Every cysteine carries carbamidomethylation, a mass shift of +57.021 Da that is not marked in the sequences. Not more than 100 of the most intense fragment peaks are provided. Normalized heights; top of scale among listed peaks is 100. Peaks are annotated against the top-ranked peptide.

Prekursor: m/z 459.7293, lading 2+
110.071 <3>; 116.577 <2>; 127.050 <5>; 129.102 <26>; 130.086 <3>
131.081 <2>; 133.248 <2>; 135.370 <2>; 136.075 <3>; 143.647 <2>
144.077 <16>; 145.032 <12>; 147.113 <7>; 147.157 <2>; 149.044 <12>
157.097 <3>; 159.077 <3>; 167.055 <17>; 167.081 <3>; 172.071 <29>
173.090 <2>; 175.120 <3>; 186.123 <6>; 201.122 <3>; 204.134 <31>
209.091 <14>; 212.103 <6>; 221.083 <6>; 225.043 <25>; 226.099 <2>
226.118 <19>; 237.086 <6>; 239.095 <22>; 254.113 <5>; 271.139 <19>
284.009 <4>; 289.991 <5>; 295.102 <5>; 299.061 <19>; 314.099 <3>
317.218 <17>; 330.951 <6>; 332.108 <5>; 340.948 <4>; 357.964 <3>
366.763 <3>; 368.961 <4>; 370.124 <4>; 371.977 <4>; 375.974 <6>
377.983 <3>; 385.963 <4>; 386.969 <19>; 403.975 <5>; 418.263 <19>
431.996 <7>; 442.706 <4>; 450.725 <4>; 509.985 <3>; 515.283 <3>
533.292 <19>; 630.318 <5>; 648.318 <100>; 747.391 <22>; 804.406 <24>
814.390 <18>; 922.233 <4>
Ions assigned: 147.113 = y1; 204.134 = y2; 317.218 = y3; 418.263 = y4; 533.292 = y5; 648.318 = y6; 747.391 = y7; 804.406 = y8; 172.071 = b2; 271.139 = b3; 129.102 = y1-H2O; 130.086 = y1-NH3; 186.123 = y2-H2O; 201.122 = y4-NH3++; 515.283 = y5-H2O; 254.113 = b3-NH3; 144.077 = a2; 450.725 = precursor-H2O++; 157.097 = int GV; 314.099 = int DDT-H2O; 332.108 = int DDT
Hits:
* NGVDDTLGK	99%
PTMs: none
Calculated mass: 917.4454 Da
Organism: Homo sapiens
Measured neutral mass: 917.444 Da

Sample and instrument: The sample was prepared from Homo sapiens. Proteins were subjected to digestion with trypsin. Fragmentation = HCD.